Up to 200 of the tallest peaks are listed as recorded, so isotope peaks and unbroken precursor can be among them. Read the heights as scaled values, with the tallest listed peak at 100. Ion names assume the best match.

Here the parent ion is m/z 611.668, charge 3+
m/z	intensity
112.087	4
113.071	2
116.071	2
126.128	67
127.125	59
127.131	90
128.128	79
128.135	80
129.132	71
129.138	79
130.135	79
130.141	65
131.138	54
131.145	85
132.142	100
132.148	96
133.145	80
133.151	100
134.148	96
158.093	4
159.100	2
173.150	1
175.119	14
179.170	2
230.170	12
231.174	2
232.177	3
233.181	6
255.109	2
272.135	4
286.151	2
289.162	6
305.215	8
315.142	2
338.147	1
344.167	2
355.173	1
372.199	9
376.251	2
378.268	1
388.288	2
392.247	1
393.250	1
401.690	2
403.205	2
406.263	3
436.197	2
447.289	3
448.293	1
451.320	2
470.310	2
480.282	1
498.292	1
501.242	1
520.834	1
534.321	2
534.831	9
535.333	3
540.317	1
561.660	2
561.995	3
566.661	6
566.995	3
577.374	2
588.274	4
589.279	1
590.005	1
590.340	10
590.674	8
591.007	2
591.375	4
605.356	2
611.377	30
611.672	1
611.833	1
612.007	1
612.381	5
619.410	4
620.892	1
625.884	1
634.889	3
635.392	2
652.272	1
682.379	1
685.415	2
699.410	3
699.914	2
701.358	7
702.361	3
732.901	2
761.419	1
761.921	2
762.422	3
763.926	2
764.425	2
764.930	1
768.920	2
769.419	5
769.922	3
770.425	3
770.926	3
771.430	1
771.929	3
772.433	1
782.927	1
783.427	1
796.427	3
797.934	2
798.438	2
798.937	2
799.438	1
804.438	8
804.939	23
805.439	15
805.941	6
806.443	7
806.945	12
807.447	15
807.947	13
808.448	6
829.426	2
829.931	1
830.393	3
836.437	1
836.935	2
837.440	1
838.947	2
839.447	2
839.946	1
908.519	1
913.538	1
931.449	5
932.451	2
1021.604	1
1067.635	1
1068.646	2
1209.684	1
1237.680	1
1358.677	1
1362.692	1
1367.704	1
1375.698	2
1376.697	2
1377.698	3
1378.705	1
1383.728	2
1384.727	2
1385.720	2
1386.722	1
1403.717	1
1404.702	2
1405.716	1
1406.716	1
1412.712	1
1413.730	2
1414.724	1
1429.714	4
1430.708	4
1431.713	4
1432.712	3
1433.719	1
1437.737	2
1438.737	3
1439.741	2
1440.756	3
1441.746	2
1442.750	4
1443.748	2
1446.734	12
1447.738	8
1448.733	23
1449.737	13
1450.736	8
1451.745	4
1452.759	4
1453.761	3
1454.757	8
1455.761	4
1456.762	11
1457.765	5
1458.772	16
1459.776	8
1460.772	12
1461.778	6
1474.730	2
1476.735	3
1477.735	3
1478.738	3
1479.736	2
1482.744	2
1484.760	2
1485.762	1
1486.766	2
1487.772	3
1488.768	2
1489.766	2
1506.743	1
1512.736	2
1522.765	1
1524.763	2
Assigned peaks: 175.119 (y1); 289.162 (y2); 436.197 (y3); 652.272 (y5); 406.263 (b1); 470.310 (b3++); 1068.646 (b4); 534.831 (b4++); 591.375 (b5++); 634.889 (b6++); 699.410 (b7++); 158.093 (y1-NH3); 272.135 (y2-NH3); 372.199 (y3-CH4SO); 501.242 (y4-CH4SO); 588.274 (y5-CH4SO); 701.358 (y6-CH4SO); 931.449 (y8-CH4SO); 625.884 (b6-H2O++); 763.926 (b8-H2O++); 378.268 (a1); 590.340 (parent-CH4SO+++); 611.672 (parent+++); 112.087 (imm R-NH3); 305.215 (cleaved tag); 126.128 (tag reporter); 127.125 (tag reporter); 127.131 (tag reporter); 128.128 (tag reporter); 128.135 (tag reporter); 129.132 (tag reporter); 129.138 (tag reporter); 130.135 (tag reporter); 130.141 (tag reporter); 131.138 (tag reporter); 131.145 (tag reporter); 132.142 (tag reporter); 132.148 (tag reporter); 133.145 (tag reporter); 133.151 (tag reporter); 134.148 (tag reporter); 535.333 (b4++ isotope); 589.279 (y5-CH4SO isotope); 590.674 (parent-CH4SO+++ isotope); 591.007 (parent-CH4SO+++ 2nd isotope); 612.007 (parent+++ isotope); 635.392 (b6++ isotope); 699.914 (b7++ isotope); 702.361 (y6-CH4SO isotope); 764.425 (b8-H2O++ isotope); 764.930 (b8-H2O++ 2nd isotope); 932.451 (y8-CH4SO isotope)
Suggested sequence: (tmtpro)-TK(tmtpro)TEISEM(ox)NR
ID confidence: 0.90
Close rivals: -
Chemical formula: C64[13C]14H135N17[15N]4O26S | Cleavages seen: 8 of 9 | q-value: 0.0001 | Protein match: Keratin, type II cytoskeletal 8 (KRT8, P05787) | Position in protein: 303-312 | Protein's organism: Homo sapiens | Neutral mass: 1831.982 Da

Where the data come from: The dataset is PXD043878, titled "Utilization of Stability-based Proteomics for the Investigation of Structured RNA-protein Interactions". Sample organism: Homo sapiens. Conditions of this sample: strain: LNCaP; material: nuclear lysate. Digestion of the proteins employed trypsin. Instrument: Orbitrap Exploris 480; fragmentation: HCD.